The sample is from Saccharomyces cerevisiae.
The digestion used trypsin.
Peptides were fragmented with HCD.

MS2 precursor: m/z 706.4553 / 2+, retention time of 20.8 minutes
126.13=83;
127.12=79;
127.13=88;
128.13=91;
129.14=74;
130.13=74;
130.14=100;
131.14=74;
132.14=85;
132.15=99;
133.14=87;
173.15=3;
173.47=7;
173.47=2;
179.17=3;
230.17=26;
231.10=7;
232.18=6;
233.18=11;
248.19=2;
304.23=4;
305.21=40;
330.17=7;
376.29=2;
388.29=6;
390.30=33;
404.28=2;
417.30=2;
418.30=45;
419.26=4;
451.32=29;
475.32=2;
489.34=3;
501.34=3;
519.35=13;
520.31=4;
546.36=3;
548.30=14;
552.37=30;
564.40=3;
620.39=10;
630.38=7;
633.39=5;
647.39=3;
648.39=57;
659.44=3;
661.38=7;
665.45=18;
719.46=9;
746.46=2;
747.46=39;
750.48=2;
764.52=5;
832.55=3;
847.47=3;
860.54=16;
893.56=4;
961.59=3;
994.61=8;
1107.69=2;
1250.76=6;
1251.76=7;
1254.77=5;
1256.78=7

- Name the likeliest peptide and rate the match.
  [+304.2054]-ITEVITK[+304.2054]
Estimated confidence: 0.99

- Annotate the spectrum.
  {"305.21": "tag ion", "330.17": "internal TEV", "390.30": "a1", "418.30": "b1", "451.32": "y1", "501.34": "b2-H2O", "519.35": "b2", "552.37": "y2", "620.39": "a3", "630.38": "b3-H2O", "648.39": "b3", "665.45": "y3", "719.46": "a4", "747.46": "b4", "764.52": "y4", "832.55": "a5", "860.54": "b5", "893.56": "y5", "961.59": "b6", "994.61": "y6"}

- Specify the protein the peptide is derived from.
  Putative guanine nucleotide-exchange factor SED4 (SED4, P25365), residues 641 to 647 (other genes whose proteins hold it: 1).

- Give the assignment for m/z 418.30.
  m/z 418.30 = b1; the first residue (I), charge 1+.